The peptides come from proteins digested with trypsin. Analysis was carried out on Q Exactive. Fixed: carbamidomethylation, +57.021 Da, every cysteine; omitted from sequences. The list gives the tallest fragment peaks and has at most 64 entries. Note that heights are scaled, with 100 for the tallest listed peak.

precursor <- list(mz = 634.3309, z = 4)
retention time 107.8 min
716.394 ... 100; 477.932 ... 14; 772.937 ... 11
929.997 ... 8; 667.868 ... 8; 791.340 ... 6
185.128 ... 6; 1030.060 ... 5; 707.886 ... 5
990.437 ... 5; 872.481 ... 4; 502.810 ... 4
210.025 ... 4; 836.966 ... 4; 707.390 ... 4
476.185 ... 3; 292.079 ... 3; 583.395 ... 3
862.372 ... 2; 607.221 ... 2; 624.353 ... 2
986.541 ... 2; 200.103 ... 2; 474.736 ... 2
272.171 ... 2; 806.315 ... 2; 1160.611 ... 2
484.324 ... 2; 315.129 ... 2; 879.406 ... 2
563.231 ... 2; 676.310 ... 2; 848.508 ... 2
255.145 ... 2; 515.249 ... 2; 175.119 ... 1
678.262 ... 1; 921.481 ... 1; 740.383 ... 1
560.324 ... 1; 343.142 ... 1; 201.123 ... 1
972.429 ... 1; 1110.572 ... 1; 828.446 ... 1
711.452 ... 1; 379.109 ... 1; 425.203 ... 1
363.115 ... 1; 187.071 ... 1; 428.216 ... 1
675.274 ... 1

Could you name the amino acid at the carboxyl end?
Arginine, symbol R.

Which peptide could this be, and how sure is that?
LAMCSLDAQIPSQDRHQVIVPR (99%)

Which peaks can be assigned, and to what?
y1	175.12
b2	185.13
int(DA)	187.07
int(AQ)	200.10
int(SL)	201.12
y2-NH3	255.15
y2	272.17
int(MC)	292.08
int(DAQ)	315.13
int(AMC)	363.12
int(MCS)	379.11
int(LDAQ)	428.22
y12^3	477.93
y4	484.32
y8^2	502.81
y9^2	560.32
b5	563.23
y5	583.40
y10^2	624.35
y11^2	667.87
b6	676.31
y12-H2O^2	707.39
y12-NH3^2	707.89
y6	711.45
y12^2	716.39
y19^3	740.38
y13^2	772.94
b7	791.34
y14-NH3^2	828.45
y14^2	836.97
y7	848.51
b8	862.37
y15^2	872.48
y16-NH3^2	921.48
y16^2	930.00
b9-H2O	972.43
y17^2	986.54
b9	990.44
y18^2	1030.06

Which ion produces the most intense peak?
You are looking at y12^2 at m/z 716.394, which corresponds to the last 12 residues (PSQDRHQVIVPR), charge 2+.

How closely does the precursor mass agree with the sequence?
Calculation gives m/z 634.3296, hence an error of +2.0 ppm.

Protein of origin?
Beta sliding clamp (dnaN, Q9I7C4), residues 177 to 198.

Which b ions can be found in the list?
b2, b5, b6, b7, b8 and b9.